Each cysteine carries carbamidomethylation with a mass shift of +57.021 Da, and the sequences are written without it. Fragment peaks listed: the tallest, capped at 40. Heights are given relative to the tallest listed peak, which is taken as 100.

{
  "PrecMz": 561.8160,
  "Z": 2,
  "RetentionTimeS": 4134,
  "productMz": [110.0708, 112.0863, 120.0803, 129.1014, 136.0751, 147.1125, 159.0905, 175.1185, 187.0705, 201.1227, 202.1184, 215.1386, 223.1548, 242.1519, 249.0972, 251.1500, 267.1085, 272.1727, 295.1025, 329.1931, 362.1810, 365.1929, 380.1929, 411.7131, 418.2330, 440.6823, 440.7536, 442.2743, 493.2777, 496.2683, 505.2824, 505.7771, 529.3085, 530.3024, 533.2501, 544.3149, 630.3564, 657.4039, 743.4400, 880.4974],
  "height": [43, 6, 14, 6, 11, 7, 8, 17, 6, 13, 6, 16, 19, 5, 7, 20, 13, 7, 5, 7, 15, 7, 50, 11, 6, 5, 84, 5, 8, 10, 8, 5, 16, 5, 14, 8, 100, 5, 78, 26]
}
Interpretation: LEHITSIGPR (very high, 99%)
PTMs: none | Chemical formula: C49H83N15O15 | Calculated monoisotopic mass: 1121.6193 Da | Matched intensity: 80% | Bond coverage: 8 of 9 | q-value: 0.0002 | Source protein: Endoplasmic reticulum metallopeptidase 1 (ERMP1, Q7Z2K6) | Residues: 116-125 | Protein's organism: Homo sapiens | Peptide ends: one end was not made by the enzyme | Order not fixed by the main ion series: L1-E2
Peaks accounted for: y1 = 175.1185, y2 = 272.1727, y3 = 329.1931, y4 = 442.2743, y5 = 529.3085, y6 = 630.3564, y7 = 743.4400, y8 = 880.4974, y8++ = 440.7536, b3 = 380.1929, b4 = 493.2777, y9-H2O++ = 496.2683, b3-H2O = 362.1810, a2 = 215.1386, int SI = 201.1227, int HI-CO = 223.1548, int EH-H2O = 249.0972, int HI = 251.1500, int EH = 267.1085, H immonium = 110.0708, R-NH3 immonium = 112.0863

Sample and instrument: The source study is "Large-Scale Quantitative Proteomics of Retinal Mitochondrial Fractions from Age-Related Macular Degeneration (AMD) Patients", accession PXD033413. The sample analysed here came from Homo sapiens. Recorded for this sample: material: retinal pigment epithelium, organelle-enriched fraction; clinical group: early AMD (Minnesota Grading System stage 2). Enzymatic digestion was performed using trypsin. Instrument | Orbitrap Fusion Lumos.